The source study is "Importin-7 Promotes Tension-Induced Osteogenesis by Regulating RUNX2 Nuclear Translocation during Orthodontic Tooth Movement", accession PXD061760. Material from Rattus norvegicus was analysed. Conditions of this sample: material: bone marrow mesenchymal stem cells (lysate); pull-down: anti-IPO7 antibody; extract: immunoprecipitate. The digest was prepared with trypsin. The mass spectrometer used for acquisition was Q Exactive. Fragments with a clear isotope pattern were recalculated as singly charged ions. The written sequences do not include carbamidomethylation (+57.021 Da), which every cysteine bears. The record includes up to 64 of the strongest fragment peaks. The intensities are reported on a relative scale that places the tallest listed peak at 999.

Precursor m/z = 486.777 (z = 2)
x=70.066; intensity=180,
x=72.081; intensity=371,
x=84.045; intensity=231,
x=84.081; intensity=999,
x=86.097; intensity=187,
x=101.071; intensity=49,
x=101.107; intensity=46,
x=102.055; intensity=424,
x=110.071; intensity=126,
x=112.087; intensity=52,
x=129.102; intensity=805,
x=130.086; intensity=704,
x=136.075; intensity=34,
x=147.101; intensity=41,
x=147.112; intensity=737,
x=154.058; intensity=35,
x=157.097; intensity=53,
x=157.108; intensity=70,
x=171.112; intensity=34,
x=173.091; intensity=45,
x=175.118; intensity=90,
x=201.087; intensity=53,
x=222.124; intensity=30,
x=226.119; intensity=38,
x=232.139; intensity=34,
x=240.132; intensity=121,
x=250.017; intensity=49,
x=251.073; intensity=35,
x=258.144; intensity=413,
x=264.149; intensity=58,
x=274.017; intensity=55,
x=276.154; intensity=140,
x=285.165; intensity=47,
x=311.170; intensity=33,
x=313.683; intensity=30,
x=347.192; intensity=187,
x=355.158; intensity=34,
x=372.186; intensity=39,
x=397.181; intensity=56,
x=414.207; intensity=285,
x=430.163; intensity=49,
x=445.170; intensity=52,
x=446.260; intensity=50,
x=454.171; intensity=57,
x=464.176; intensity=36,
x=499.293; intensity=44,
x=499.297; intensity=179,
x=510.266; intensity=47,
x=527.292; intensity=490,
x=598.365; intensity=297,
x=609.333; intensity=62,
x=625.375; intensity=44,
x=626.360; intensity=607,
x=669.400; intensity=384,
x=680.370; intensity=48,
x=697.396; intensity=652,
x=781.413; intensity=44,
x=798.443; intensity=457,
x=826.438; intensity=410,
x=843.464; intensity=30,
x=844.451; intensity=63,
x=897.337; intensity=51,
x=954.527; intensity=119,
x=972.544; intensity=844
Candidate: RQEIVAEK
Match confidence: secure, 99%
PTMs: none; Elemental formula: C41H73N13O14; Cleavages seen: 6 of 7; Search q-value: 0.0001; Protein match: Coronin (Coro1c, A6J220); Taxon: Rattus norvegicus; Order taken from the database: R1-Q2
Explained peaks: 84.081: immonium K-NH3, 972.544: precursor, 129.102: y1-H2O, 147.112: y1, 130.086: y1-NH3, 697.396: b6, 626.360: b5, 527.292: b4, 798.443: a7, 102.055: immonium E, 258.144: y2-H2O, 826.438: b7, 669.400: a6, 72.081: immonium V, 598.365: a5, 414.207: b3, 84.045: immonium E-H2O, 347.192: y3, 86.097: immonium L/I, 499.297: a4, 276.154: y2, 609.333: b5-NH3, 264.149: b4++, 397.181: b3-NH3, 201.087: internal AE, 112.087: immonium R-NH3, 446.260: y4, 101.071: immonium Q, 680.370: b6-NH3, 285.165: b2, 510.266: b4-NH3, 101.107: immonium K, 173.091: internal AE-CO, 171.112: internal VA, 313.683: b5++